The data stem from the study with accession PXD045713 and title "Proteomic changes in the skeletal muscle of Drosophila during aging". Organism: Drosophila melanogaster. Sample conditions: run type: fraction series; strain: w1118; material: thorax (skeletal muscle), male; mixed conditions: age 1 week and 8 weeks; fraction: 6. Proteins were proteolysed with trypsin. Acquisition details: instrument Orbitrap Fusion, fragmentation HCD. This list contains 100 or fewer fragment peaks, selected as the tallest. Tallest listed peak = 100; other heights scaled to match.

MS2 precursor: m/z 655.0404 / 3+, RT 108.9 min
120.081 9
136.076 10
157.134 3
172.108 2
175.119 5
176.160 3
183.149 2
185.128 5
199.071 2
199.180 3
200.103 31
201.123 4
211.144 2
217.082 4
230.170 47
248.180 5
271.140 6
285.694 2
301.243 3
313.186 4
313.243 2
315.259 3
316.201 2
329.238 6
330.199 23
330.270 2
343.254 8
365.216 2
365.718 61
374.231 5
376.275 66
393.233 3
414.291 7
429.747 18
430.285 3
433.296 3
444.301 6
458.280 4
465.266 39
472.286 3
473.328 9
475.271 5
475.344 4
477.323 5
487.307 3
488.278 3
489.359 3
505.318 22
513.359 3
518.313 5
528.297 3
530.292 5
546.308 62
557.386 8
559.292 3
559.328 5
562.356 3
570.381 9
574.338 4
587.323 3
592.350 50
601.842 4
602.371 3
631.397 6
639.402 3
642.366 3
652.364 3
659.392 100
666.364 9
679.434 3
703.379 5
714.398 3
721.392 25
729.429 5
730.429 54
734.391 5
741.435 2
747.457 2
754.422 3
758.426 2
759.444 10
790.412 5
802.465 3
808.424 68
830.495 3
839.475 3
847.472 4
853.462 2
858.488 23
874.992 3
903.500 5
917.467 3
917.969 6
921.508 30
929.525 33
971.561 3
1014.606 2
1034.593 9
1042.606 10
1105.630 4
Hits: {"[TMT6plex]-SASAIAQALLSESEK[TMT6plex]": "confident"}
Elemental formula: C79[13C]8H149N19[15N]2O29
Precursor error: -2.3 ppm
Backbone bonds with an ion: 12 of 14
Protein: Paramyosin, short form (Prm, P35416)
Organism: Drosophila melanogaster
Observed mass: 1962.099 Da
Residues whose order the peaks leave open: S1-S3
Identified fragments:
m/z 376.275: y1
m/z 505.318: y2
m/z 592.350: y3
m/z 721.392: y4
m/z 808.424: y5
m/z 921.508: y6
m/z 1034.593: y7
m/z 1105.630: y8
m/z 475.271: b3
m/z 546.308: b4
m/z 659.392: b5
m/z 730.429: b6
m/z 858.488: b7
m/z 929.525: b8
m/z 1042.606: b9
m/z 487.307: y2-H2O
m/z 574.338: y3-H2O
m/z 703.379: y4-H2O
m/z 790.412: y5-H2O
m/z 903.500: y6-H2O
m/z 528.297: b4-H2O
m/z 518.313: a4
m/z 631.397: a5
m/z 830.495: a7
m/z 157.134: int(AI-CO)
m/z 172.108: int(AQ-CO)
m/z 185.128: int(AI)
m/z 199.071: int(SE-H2O)
m/z 200.103: int(AQ)
m/z 201.123: int(LS)
m/z 217.082: int(SE)
m/z 271.140: int(AQA)
m/z 313.186: int(IAQ)
m/z 230.170: intact tag